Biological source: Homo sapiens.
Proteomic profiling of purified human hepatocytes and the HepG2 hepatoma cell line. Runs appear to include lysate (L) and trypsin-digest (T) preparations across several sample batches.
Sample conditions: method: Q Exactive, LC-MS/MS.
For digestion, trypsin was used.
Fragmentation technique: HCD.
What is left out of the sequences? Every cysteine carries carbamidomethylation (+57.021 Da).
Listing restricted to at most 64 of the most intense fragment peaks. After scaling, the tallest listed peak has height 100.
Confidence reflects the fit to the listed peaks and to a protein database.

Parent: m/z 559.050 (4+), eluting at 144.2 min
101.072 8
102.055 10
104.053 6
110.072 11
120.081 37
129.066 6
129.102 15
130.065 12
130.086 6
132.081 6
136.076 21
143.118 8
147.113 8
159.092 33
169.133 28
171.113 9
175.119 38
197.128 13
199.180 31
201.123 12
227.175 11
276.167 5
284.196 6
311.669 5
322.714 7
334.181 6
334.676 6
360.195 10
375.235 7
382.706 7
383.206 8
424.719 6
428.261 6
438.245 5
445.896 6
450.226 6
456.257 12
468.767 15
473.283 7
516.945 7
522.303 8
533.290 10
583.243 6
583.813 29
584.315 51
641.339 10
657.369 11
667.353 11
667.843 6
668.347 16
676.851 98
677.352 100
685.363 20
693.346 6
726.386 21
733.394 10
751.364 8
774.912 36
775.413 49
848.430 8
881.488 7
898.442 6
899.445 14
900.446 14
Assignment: ERGLQTPVWTEYESILRR
Match probability: 99%
Molecular formula: C99H157N29O30 | Matched intensity: 73% | Observed mass: 2232.171 Da
Annotation:
* 101.072 = imm Q
* 102.055 = a(1)+
* 136.076 = imm Y
* 143.118 = int GL-CO
* 159.092 = imm W
* 169.133 = int PV-CO
* 171.113 = int GL
* 175.119 = y(1)+
* 197.128 = int PV
* 199.180 = int IL-CO
* 201.123 = int SI
* 227.175 = int IL
* 322.714 = y(5)++
* 334.181 = b(6)-H2O++
* 334.676 = b(6)-NH3++
* 382.706 = b(7)-H2O++
* 383.206 = int PVW
* 428.261 = a(4)+
* 438.245 = b(4)-H2O+
* 456.257 = b(4)+
* 468.767 = y(7)++
* 516.945 = y(12)+++
* 533.290 = y(8)++
* 583.813 = y(9)++
* 584.315 = b(5)+
* 657.369 = a(6)+
* 667.353 = b(6)-H2O+
* 667.843 = y(10)-H2O++
* 676.851 = y(10)++
* 677.352 = y(10)++ isotope
* 685.363 = b(6)+
* 726.386 = y(11)++
* 774.912 = y(12)++
* 775.413 = y(12)++ isotope
* 881.488 = b(8)+